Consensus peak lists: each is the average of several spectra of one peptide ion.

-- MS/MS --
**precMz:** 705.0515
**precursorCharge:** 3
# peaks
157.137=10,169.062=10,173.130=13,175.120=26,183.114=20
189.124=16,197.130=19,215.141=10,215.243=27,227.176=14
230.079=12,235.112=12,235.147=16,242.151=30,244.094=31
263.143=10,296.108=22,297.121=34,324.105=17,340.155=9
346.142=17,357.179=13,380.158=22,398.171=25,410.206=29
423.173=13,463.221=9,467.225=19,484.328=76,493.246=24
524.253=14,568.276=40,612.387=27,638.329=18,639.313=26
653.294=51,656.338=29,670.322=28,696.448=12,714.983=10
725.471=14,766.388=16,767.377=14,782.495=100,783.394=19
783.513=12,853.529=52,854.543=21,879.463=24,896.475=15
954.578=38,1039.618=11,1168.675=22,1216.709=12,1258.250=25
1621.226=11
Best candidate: [+57.0215]-QQTIGALQDFTAGLQPVLR - very strong
PTMs: carbamidomethylation on the N-terminus; Calculated monoisotopic mass: 2112.1328 Da; Intensity explained: 52%; Bond coverage: 8 of 18; Source protein: DNA mismatch repair protein MutS (mutS, P23909); Organism: Escherichia coli
Peaks accounted for: 175.120 = y1; 197.130 = PV internal; 215.141 = TI internal; 242.151 = LQ internal; 244.094 = QD internal; 297.121 = b2-NH3; 357.179 = LQD internal; 398.171 = b3-NH3; 484.328 = y4; 568.276 = b5-NH3; 612.387 = y5; 638.329 = b6-H2O; 639.313 = b6-NH3; 656.338 = b6; 725.471 = y6; 782.495 = y7; 853.529 = y8; 854.543 = y8 isotope; 879.463 = b8-H2O; 954.578 = y9

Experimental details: Organism: Escherichia coli. For these spectra the fragmentation method was HCD.